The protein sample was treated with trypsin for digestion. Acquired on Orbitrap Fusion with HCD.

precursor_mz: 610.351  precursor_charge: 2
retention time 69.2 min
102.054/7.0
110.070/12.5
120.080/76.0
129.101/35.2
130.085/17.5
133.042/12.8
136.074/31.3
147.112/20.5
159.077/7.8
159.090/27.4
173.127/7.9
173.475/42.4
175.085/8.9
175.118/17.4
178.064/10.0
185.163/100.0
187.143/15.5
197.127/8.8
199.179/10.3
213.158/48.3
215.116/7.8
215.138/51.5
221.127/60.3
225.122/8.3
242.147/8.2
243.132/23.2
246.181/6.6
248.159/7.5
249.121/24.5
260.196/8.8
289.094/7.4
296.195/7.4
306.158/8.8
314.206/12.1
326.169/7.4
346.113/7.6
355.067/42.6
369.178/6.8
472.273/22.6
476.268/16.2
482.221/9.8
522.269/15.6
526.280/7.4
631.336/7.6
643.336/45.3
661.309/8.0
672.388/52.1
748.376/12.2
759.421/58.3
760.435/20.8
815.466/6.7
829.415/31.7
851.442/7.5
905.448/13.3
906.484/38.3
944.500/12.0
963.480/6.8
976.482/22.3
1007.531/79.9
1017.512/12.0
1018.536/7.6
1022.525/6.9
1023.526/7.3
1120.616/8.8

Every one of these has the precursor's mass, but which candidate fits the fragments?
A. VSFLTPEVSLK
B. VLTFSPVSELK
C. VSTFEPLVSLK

It is B, VLTFSPVSELK.

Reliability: 99%
Ions assigned: y1 147.11, y2 260.20, y4 476.27, y6 672.39, y7 759.42, y8 906.48, y9 1007.53, y10 1120.62, b2 213.16, b3 314.21, y1-18 129.10, y1-17 130.09, b3-18 296.20, a2 185.16, internal PVSEL 526.28, immonium E 102.05, immonium F 120.08